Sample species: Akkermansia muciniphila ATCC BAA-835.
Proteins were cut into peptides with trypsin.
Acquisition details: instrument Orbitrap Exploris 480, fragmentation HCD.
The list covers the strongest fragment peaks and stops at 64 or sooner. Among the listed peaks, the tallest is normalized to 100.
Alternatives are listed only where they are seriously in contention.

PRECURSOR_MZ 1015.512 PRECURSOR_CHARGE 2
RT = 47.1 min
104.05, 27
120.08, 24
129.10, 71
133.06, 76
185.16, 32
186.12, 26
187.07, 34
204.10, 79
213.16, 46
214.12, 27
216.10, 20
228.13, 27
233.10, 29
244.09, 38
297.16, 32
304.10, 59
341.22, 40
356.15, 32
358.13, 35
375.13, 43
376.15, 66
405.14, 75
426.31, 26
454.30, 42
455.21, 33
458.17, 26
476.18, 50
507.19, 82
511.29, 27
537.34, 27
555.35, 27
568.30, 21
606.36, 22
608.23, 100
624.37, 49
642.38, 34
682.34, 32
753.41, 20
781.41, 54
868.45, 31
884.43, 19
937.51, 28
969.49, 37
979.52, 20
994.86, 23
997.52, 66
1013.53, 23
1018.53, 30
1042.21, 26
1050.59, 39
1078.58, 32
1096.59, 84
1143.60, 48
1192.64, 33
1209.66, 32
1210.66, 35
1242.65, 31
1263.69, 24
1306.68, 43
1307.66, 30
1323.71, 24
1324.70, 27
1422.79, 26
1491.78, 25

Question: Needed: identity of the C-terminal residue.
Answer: Asparagine, N.

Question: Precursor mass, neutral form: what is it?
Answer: By the relation M = (m/z − 1.00728) × 2, M is 2029.009 Da.

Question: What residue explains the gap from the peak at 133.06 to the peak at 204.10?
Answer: The distance between the peaks is 71.04, which fits the residue mass of alanine (A), 71.04.

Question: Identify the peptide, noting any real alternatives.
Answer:
- VLAGLTSPEEVLNVTMGDAN (99%)

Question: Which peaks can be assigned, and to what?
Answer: 104.05 = imm(M), 133.06 = y1+, 185.16 = a2+, 186.12 = internal NV-CO, 187.07 = y2-NH3+, 204.10 = y2+, 213.16 = b2+, 214.12 = internal NV, 228.13 = internal LN, 233.10 = internal TM, 244.09 = internal GDA, 304.10 = internal MGD, 341.22 = b4+, 356.15 = internal PEE, 358.13 = y4-H2O+, 375.13 = internal MGDA, 376.15 = y4+, 405.14 = internal TMGD, 454.30 = b5+, 455.21 = internal PEEV, 507.19 = y5+, 537.34 = b6-H2O+, 555.35 = b6+, 568.30 = internal PEEVL, 608.23 = y6+, 624.37 = b7-H2O+, 642.38 = b7+, 682.34 = internal PEEVLN, 979.52 = b10-H2O+, 997.52 = b10+, 1078.58 = b11-H2O+, 1096.59 = b11+, 1209.66 = b12+, 1306.68 = b13-NH3+, 1323.71 = b13+, 1422.79 = b14+

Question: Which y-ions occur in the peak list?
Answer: y1, y2, y4, y5 and y6.